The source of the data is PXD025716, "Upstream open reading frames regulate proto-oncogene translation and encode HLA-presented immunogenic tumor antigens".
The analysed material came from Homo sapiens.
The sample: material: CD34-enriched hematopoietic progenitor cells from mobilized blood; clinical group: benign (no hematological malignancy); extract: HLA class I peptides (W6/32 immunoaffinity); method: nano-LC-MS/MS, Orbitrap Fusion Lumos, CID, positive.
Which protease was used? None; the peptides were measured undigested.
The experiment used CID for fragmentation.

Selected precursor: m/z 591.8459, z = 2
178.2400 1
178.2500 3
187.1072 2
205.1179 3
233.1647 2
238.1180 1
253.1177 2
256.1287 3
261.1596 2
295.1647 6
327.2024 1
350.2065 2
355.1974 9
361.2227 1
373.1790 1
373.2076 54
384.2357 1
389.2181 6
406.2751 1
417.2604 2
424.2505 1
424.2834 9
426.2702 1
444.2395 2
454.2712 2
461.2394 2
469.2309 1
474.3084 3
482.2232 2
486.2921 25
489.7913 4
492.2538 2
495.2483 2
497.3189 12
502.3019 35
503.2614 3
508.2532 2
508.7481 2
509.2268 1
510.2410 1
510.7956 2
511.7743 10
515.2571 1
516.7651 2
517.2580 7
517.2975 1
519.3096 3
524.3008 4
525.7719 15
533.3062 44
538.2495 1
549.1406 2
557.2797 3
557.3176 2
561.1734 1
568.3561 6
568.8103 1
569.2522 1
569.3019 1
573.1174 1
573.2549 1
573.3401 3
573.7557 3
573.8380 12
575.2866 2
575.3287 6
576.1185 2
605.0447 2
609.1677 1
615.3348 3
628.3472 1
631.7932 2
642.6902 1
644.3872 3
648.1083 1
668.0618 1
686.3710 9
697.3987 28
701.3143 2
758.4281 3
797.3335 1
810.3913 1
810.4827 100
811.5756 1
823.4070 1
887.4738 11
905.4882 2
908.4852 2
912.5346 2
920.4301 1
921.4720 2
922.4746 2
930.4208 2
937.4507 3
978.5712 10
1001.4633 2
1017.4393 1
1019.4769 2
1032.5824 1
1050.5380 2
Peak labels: 187.1072 -> y2-H2O | 205.1179 -> y2 | 238.1180 -> int(PAS-H2O) | 256.1287 -> int(PAS) | 355.1974 -> y4-H2O | 373.2076 -> y4 | 384.2357 -> b3 | 454.2712 -> b8++ | 486.2921 -> y5 | 489.7913 -> b9++ | 497.3189 -> b4 | 524.3008 -> b10-H2O++ | 533.3062 -> b10++ | 568.3561 -> b5 | 615.3348 -> y6 | 686.3710 -> y7 | 697.3987 -> b6 | 810.4827 -> b7 | 912.5346 -> y9 | 978.5712 -> b9
Peptide: NRLLAELPASV
Confidence in the match: very high
Molecular formula: C52H91N15O16
Calculated mass: 1181.6768 Da
Precursor error: +0.4 ppm
Bonds covered: 9 of 10
Order not fixed by the main ion series: N1-R2
Probable co-eluting peptide: FLRNINEYL (2+), giving 261.1596 -> b2 | 295.1647 -> y2 | 417.2604 -> b3 | 538.2495 -> y4 | 644.3872 -> b5 | 758.4281 -> b6 | 887.4738 -> b7 | 921.4720 -> y7 | 1050.5380 -> b8